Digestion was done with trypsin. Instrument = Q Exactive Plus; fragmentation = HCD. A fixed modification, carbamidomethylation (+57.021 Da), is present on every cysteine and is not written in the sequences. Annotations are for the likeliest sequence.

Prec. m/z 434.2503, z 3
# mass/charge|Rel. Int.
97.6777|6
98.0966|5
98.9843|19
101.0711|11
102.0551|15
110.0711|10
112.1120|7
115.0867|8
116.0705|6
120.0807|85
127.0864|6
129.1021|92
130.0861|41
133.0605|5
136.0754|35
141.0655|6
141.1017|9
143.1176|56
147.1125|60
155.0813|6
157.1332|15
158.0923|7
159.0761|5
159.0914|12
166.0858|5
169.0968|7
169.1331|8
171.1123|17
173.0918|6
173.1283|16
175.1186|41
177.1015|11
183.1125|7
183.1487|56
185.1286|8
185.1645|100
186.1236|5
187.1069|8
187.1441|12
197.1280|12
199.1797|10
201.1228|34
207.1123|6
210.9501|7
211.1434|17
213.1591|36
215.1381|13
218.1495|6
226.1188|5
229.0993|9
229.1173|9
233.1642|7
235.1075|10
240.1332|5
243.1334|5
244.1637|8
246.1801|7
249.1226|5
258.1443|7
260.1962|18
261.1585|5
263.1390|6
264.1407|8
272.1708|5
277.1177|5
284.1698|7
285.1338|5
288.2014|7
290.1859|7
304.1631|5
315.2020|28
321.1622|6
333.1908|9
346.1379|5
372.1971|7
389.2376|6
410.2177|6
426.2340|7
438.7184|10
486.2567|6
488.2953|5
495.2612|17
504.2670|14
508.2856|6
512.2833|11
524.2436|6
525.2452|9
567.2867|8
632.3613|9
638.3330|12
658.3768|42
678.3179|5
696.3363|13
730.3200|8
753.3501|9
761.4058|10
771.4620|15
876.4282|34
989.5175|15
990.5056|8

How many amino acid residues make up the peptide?
Length: 11 residues.

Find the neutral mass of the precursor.
By the relation M = (m/z − 1.00728) × 3, M is 1299.729 Da.

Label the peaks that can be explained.
y1 at 147.1125; y2 at 260.1962; y3 at 389.2376; y4 at 504.2670; y5 at 632.3613; y6 at 761.4058; y7 at 876.4282; y7^2 at 438.7184; y8 at 989.5175; y8^2 at 495.2612; b2 at 213.1591; y1-H2O at 129.1021; y1-NH3 at 130.0861; y4-H2O at 486.2567; y6-H2O^2 at 372.1971; a2 at 185.1645; imm E at 102.0551

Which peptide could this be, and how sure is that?
VLVLN[+0.9840]EKDELK [99%]

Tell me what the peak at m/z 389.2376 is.
m/z 389.2376 is labelled y3, which refers to the last 3 residues (ELK), charge 1+.

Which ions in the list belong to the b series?
b2.

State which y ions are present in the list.
y1, y2, y3, y4, y5, y6, y7 and y8.

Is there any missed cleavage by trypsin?
The enzyme failed to cut after K7, giving a count of 1.